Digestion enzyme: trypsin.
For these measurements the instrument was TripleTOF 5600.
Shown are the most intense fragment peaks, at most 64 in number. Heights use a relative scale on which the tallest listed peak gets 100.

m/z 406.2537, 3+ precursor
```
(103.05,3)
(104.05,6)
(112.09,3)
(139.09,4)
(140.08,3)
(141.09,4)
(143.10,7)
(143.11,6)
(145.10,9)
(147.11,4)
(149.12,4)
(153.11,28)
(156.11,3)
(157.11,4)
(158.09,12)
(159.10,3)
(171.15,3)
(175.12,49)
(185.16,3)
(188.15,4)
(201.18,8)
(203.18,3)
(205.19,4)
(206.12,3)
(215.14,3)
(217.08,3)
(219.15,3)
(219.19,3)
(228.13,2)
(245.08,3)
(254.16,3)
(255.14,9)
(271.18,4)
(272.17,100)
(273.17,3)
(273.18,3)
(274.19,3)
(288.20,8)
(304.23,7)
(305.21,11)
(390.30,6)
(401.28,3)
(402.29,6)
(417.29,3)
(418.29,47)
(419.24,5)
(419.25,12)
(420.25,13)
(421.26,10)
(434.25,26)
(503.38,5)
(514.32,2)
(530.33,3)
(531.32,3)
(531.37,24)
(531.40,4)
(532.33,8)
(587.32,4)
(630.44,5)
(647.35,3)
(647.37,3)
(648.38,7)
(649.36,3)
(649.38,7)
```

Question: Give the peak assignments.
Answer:
y1 +R	175.12
y2 +P	272.17
y5 +VTD	587.32
b1 +(+304.21)-L	418.29
b2 +L	531.37
b3 +V	630.44
y1-H2O	157.11
y1-NH3	158.09
y2-H2O	254.16
y2-NH3	255.14
a1	390.30
a2	503.38
internal TD	217.08
imm(R-NH3)	112.09
y1-NH3 M+1	159.10

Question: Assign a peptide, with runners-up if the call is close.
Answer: {"(+304.21)-LLVVTDPR": "fairly high, 95%"}